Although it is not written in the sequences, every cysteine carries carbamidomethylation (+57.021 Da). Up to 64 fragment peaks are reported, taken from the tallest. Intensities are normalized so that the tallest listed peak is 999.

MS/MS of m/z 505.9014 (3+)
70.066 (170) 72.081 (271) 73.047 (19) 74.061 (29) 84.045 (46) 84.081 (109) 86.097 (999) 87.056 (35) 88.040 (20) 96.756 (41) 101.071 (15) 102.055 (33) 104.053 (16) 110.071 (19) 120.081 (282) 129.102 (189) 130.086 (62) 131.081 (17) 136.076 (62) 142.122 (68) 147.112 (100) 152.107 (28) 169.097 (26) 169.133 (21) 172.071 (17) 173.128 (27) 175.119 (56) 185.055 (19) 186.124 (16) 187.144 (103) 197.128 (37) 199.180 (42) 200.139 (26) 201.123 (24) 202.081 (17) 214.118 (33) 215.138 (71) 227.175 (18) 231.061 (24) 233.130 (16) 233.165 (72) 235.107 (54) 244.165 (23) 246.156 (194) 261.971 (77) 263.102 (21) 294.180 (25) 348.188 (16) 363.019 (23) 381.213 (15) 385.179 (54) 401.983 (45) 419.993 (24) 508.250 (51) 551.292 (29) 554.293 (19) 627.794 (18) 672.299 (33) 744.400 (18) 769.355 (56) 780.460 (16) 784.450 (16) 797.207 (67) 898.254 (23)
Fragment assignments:
147.112	y1 +K
74.061	y1++
672.299	y6
769.355	y7 +P
385.179	y7++
172.071	b2 +GN
129.102	y1-H2O
130.086	y1-NH3
202.081	internal-NS
70.066	Imm-P
84.081	Imm-K-NH3
86.097	Imm-L/I
87.056	Imm-N
104.053	Imm-M
120.081	Imm-F
136.076	Imm-Y
Assignment: GNSNFNIPGSSYMK, probability 0.85
Modified residues: none
Error: -0.0 ppm
Backbone bonds with an ion: 4 of 13
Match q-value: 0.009
Stretches of unproven order: G1-N2, S3-I7, G9-M13

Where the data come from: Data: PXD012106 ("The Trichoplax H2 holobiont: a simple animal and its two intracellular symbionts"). Species of origin: Trichoplax sp. H2. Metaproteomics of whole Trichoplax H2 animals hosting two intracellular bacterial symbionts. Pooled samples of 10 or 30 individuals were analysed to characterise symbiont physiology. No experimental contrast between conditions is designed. Conditions of this sample: material: whole animals. Digest: trypsin. Tandem mass spectra were obtained on Q Exactive by means of HCD fragmentation.